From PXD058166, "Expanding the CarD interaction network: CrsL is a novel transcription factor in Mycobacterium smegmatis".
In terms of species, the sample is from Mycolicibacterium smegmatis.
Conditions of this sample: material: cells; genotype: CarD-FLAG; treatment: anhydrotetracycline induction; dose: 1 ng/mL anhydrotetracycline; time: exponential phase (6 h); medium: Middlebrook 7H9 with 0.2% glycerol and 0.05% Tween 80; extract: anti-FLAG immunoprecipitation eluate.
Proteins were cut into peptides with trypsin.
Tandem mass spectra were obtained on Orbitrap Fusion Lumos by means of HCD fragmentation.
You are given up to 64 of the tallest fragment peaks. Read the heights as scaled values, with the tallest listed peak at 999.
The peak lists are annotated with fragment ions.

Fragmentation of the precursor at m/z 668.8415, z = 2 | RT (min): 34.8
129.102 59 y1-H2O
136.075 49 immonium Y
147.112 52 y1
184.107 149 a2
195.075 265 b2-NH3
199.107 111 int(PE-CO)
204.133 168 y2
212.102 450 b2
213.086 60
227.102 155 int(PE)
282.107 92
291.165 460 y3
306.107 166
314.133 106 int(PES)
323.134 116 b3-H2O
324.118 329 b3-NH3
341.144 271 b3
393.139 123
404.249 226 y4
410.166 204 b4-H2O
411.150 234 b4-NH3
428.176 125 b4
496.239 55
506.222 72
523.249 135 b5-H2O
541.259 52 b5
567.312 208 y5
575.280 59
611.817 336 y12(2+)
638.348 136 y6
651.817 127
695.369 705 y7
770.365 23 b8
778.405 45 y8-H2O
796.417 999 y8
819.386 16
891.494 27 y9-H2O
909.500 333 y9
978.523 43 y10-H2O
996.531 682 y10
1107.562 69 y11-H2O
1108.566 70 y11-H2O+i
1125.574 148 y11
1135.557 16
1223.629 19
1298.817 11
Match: NPESLTGAYLSGK
Est. probability: 99%
Mods: none; Chemical formula: C58H93N15O21; Precursor mass error: +1.0 ppm; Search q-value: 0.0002; Source protein: UvrABC system protein A (uvrA, A0QYW4); Position in protein: 594-606; Taxon: Mycolicibacterium smegmatis